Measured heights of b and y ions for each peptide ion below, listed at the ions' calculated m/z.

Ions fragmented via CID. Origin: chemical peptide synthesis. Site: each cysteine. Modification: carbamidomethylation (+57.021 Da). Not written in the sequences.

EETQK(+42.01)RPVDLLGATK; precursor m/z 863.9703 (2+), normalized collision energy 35
* 248.16[3%] [y2+]
* 319.20[4%] [y3+]
* 359.21[2%] [y7++]
* 360.14[1%] [b3+]
* 376.22[14%] [y4+]
* 456.23[2%] [b7++]
* 488.20[3%] [b4+]
* 489.30[9%] [y5+]
* 505.77[1%] [b8++]
* 563.28[2%] [b9++]
* 602.39[74%] [y6+]
* 619.82[15%] [b10++]
* 620.37[3%] [y11++]
* 658.30[4%] [b5+]
* 676.36[5%] [b11++]
* 684.40[5%] [y12++]
* 704.88[8%] [b12++]
* 717.41[13%] [y7+]
* 734.93[41%] [y13++]
* 740.39[4%] [b13++]
* 790.92[17%] [b14++]
* 799.45[31%] [y14++]
* 814.41[18%] [b6+]
* 816.48[2%] [y8+]
* 913.54[18%] [y9+]
* 1010.53[13%] [b8+]
* 1069.64[6%] [y10+]
* 1125.55[100%] [b9+]
* 1238.64[11%] [b10+]
* 1239.74[6%] [y11+]
* 1351.72[23%] [b11+]
* 1367.80[1%] [y12+]
* 1408.74[9%] [b12+]
* 1468.85[1%] [y13+]
* 1479.78[22%] [b13+]
* 1580.83[10%] [b14+]

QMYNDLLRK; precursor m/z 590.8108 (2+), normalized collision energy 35
* 260.11[21%] [b2+]
* 303.21[21%] [y2+]
* 416.30[14%] [y3+]
* 423.17[14%] [b3+]
* 461.26[29%] [y7++]
* 517.76[43%] [b8++]
* 526.78[14%] [y8++]
* 529.38[100%] [y4+]
* 537.21[14%] [b4+]
* 644.41[21%] [y5+]
* 652.24[14%] [b5+]
* 758.45[29%] [y6+]
* 921.52[71%] [y7+]
* 1034.51[21%] [b8+]
* 1052.56[14%] [y8+]

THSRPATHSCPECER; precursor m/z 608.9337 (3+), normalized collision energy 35
* 239.11[14%] [b2+]
* 326.15[4%] [b3+]
* 345.65[8%] [y5++]
* 425.66[6%] [y6++]
* 444.73[10%] [b8++]
* 464.19[8%] [y3+]
* 469.18[4%] [y7++]
* 482.25[6%] [b4+]
* 488.24[24%] [b9++]
* 537.71[8%] [y8++]
* 568.26[35%] [b10++]
* 579.30[4%] [b5+]
* 588.23[22%] [y9++]
* 593.23[8%] [y4+]
* 650.34[6%] [b6+]
* 672.28[10%] [y11++]
* 681.30[4%] [b12++]
* 690.29[84%] [y5+]
* 750.33[8%] [y12++]
* 751.38[8%] [b7+]
* 793.84[100%] [y13++]
* 825.84[18%] [b14++]
* 850.32[27%] [y6+]
* 888.44[14%] [b8+]
* 937.35[35%] [y7+]
* 975.48[2%] [b9+]

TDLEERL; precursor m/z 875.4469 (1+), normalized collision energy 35
* 288.20[4%] [y2+]
* 417.25[20%] [y3+]
* 459.21[1%] [b4+]
* 546.29[11%] [y4+]
* 588.25[1%] [b5+]
* 659.37[100%] [y5+]
* 744.35[9%] [b6+]

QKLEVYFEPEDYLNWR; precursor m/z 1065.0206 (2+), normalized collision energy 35
* 475.24[4%] [y3+]
* 588.33[4%] [y4+]
* 598.36[4%] [b5+]
* 751.39[49%] [y5+]
* 761.42[4%] [b6+]
* 866.42[11%] [y6+]
* 908.49[7%] [b7+]
* 936.94[5%] [y14++]
* 977.96[4%] [b15++]
* 995.46[4%] [y7+]
* 1000.99[5%] [y15++]
* 1037.53[31%] [b8+]
* 1092.51[100%] [y8+]
* 1221.55[38%] [y9+]
* 1263.63[4%] [b10+]
* 1368.62[40%] [y10+]
* 1378.65[13%] [b11+]
* 1531.69[44%] [y11+]
* 1630.75[13%] [y12+]
* 1654.80[2%] [b13+]
* 1759.80[9%] [y13+]
* 1872.88[7%] [y14+]